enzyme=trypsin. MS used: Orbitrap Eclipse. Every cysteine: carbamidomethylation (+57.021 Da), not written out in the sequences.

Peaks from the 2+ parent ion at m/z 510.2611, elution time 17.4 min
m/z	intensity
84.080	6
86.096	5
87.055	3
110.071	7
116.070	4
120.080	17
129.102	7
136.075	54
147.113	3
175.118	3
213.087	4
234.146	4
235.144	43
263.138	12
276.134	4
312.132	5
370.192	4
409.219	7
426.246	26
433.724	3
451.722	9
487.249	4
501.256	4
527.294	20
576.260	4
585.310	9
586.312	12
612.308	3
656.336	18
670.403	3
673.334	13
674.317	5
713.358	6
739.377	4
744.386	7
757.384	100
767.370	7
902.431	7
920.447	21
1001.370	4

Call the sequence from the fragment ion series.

The precursor at m/z 510.2611, charge 2+, has a neutral mass of 1018.508 Da.

Reading from the C-terminal end, the y series starts at water plus a proton (19.018):
y1 175.118: +156.100 = R
y? 426.246: +251.128 = unidentified residues
y? 527.294: +101.048 = T
y? 656.336: +129.042 = E
y? 757.384: +101.048 = T
y? 920.447: +163.063 = Y
From the last y ion to the whole peptide (MH+): 99.07 = V

The steps fix VYTET[251.128]R, where a mass stands for residues that they leave open.

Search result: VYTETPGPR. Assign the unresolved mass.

The gap of 251.128 is PGP, calculated 251.127.
Calculated mass 1018.508 Da; observed 1018.508 Da.

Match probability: 99%
Ion assignments: 175.118 y1 | 426.246 y4 | 527.294 y5 | 656.336 y6 | 757.384 y7 | 920.447 y8 | 263.138 b2 | 409.219 y4-NH3 | 739.377 y7-H2O | 370.192 y7-H2O^2 | 902.431 y8-H2O | 451.722 y8-H2O^2 | 576.260 b5-H2O | 235.144 a2 | 501.256 parent-H2O^2 | 136.075 Imm-Y